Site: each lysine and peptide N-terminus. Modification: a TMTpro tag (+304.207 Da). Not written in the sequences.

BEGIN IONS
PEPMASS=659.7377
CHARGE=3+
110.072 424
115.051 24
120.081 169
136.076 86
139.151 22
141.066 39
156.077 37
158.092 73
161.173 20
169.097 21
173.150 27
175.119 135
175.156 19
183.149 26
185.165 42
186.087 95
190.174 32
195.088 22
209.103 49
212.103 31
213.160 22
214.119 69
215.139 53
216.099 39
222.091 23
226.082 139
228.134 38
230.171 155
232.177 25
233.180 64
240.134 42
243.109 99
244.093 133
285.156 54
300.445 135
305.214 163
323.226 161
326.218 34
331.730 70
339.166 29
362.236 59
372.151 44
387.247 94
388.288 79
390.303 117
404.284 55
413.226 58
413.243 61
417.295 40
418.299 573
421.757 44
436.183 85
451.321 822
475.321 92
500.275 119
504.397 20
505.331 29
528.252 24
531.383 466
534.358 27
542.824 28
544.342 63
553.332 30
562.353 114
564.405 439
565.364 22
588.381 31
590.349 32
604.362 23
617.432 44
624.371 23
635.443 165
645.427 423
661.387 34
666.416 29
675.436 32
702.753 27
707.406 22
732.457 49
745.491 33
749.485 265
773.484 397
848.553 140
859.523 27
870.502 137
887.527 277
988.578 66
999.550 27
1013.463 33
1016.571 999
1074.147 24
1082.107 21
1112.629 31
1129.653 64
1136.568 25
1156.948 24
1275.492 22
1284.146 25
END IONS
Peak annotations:
158.092,internal NA-CO
185.165,internal LV-CO
186.087,internal NA
213.160,internal LV
214.119,internal VN
216.099,internal NE-CO
226.082,internal NE-H2O
228.134,internal LN
243.109,internal NQ
244.093,internal NE
285.156,internal VNA
305.214,cleaved tag
372.151,internal QNE
390.303,a1
418.299,b1
451.321,y1
531.383,b2
564.405,y2
617.432,a3
635.443,y3
645.427,b3
732.457,y4-NH3
745.491,a4
749.485,y4
773.484,b4
848.553,y5
870.502,b5-NH3
887.527,b5
988.578,a6
999.550,b6-NH3
1016.571,b6
1112.629,b7-NH3
1129.653,b7
Sequence: ILNQNELVNALK, probability 99%
Modifications: only the fixed ones | Precursor error: -0.1 ppm | Explained intensity: 65% | Bonds covered: 11 of 11 | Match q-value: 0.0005 | Organism: Homo sapiens | Order taken from the database: none

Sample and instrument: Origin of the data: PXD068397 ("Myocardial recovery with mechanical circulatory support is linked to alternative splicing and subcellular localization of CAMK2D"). Derived from Homo sapiens. Digestion protease: trypsin. Acquisition was done on Q Exactive HF-X. The peak lists were processed by MaxQuant, which moves fragments of known charge to their 1+ m/z.